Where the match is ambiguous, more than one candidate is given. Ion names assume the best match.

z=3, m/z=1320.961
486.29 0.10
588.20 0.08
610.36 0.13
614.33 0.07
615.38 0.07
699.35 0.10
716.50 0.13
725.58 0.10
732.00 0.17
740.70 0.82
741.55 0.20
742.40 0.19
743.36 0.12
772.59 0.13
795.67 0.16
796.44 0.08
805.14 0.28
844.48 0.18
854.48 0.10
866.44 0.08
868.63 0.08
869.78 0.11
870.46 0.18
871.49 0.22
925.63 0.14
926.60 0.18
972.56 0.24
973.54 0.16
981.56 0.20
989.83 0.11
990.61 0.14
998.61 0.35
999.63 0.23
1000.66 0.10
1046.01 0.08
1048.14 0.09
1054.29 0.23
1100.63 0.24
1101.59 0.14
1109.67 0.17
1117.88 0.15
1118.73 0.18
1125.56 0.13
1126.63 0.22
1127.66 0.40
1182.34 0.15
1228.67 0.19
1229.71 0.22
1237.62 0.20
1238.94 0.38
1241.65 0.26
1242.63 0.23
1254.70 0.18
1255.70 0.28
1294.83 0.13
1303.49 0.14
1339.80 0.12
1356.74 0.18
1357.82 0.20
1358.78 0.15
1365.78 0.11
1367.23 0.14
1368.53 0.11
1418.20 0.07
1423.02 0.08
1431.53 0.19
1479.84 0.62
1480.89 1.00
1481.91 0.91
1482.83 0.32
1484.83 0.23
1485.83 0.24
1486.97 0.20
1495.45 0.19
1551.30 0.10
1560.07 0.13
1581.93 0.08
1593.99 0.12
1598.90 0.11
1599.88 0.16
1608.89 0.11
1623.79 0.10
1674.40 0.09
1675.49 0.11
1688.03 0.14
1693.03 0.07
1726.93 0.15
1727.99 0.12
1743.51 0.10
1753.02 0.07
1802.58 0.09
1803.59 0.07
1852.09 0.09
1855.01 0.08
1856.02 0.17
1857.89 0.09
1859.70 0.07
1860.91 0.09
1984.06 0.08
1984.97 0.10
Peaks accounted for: {"y4": 486.29, "y5": 614.33, "y7": 870.46, "y8": 998.61, "y9": 1126.63, "y10": 1254.70, "y12": 1479.84, "y12(2+)": 740.70, "y13": 1608.89, "y13(2+)": 805.14, "y17(2+)": 1054.29, "y19(2+)": 1182.34, "y20(2+)": 1238.94, "y21(2+)": 1303.49, "y22(2+)": 1367.23, "y23(2+)": 1431.53, "y24(2+)": 1495.45, "b6": 716.50, "b7": 844.48, "b8": 972.56, "b9": 1100.63, "b10": 1228.67, "b11": 1356.74, "b12": 1484.83, "b13": 1598.90, "b14": 1726.93, "b15": 1855.01, "b20(2+)": 1241.65, "b23(2+)": 1418.20, "b27(2+)": 1674.40, "b29(2+)": 1802.58, "b30(2+)": 1859.70, "y10-17": 1237.62, "y11-17": 1365.78, "y23-17(2+)": 1423.02, "b13-17": 1581.93, "b8 isotope": 973.54, "y8 isotope": 999.63, "b9 isotope": 1101.59, "b12 isotope": 1485.83, "b14 isotope": 1727.99}
Top candidate: FQALQQQQQQQQNQQQQNQQ[+0.9840]PQQQQQQQQNPK 0.40; alternatively FQALQQQQQQQQNQQQQN[+0.9840]QQPQQQQQQQQNPK 0.15; alternatively FQALQQQQQQQQNQQQ[+0.9840]QNQQPQQQQQQQQNPK 0.10; alternatively FQALQQQQQQQQNQQQQ[+0.9840]NQQPQQQQQQQQNPK 0.05; alternatively anything else 0.30
Observed mass: 3959.861 Da

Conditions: The material is from Saccharomyces cerevisiae. Protein cleavage by trypsin. Instrument | Orbitrap Fusion. MS2 resolution: low (0.5 m/z tolerance).